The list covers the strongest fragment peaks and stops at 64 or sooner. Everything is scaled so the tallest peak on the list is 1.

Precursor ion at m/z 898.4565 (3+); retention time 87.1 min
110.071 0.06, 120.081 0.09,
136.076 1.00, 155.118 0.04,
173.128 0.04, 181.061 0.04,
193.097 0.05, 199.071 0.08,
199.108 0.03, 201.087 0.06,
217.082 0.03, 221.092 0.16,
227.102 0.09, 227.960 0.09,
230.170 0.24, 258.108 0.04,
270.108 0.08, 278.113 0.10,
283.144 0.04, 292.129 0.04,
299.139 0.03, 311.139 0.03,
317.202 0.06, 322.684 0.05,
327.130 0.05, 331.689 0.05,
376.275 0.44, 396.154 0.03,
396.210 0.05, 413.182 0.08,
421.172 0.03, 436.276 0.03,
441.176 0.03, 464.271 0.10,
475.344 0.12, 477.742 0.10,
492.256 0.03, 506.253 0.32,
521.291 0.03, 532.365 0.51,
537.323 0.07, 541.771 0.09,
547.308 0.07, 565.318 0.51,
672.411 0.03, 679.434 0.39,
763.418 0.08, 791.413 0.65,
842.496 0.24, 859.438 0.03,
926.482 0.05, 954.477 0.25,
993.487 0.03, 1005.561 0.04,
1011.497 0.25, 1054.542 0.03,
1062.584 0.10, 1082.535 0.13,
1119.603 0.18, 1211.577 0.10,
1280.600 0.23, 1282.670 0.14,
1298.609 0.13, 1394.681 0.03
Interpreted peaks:
376.28 → y1 +K[+229.1629]
475.34 → y2 +V
532.37 → y3 +G
679.43 → y4 +F
842.50 → y5 +Y
1005.56 → y6 +Y
1062.58 → y7 +G
1119.60 → y8 +G
1282.67 → y9 +Y
317.20 → b1 +[+229.1629]-S
464.27 → b2 +F
565.32 → b3 +T
791.41 → b5 +PE
954.48 → b6 +Y
1011.50 → b7 +G
1082.54 → b8 +A
1211.58 → b9 +E
1298.61 → b10 +S
547.31 → b3-H2O
993.49 → b7-H2O
1280.60 → b10-H2O
436.28 → a2
537.32 → a3
763.42 → a5
926.48 → a6
1054.54 → a8
193.10 → int YG-CO
199.07 → int ES-H2O
199.11 → int TP
201.09 → int AE
217.08 → int ES
221.09 → int YG
227.10 → int PE
258.11 → int GAE
278.11 → int YGG
283.14 → int YF-CO
292.13 → int YGA
311.14 → int YF
421.17 → int EYGA
441.18 → int YGGY
120.08 → imm F
136.08 → imm Y
230.17 → cleaved tag
Match: [+229.1629]-SFTPEYGAESIYGGYYFGVK[+229.1629] (prob. 99%)
PTMs: a TMT 6/10/11-plex tag on the N-terminus and a TMT 6/10/11-plex tag on K20; Molecular formula: C123[13C]8H183N23[15N]2O36; Calculated monoisotopic mass: 2692.3467 Da; Matched intensity: 84%; Source protein: Coatomer subunit beta' (beta'COP, O62621); Location: 425-444; Species: Drosophila melanogaster; Residues the ladder does not order: P4-E5

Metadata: Derived from Drosophila melanogaster. Sample details: material: embryos; time: 18-24 h after egg laying; extract: anti-HA immunoprecipitation; mixed conditions: BRWD3-HA IP and Oregon-R control IP, 3 replicates each. Proteins were digested with trypsin. The measurements used Orbitrap Fusion as the mass spectrometer and HCD for fragmentation.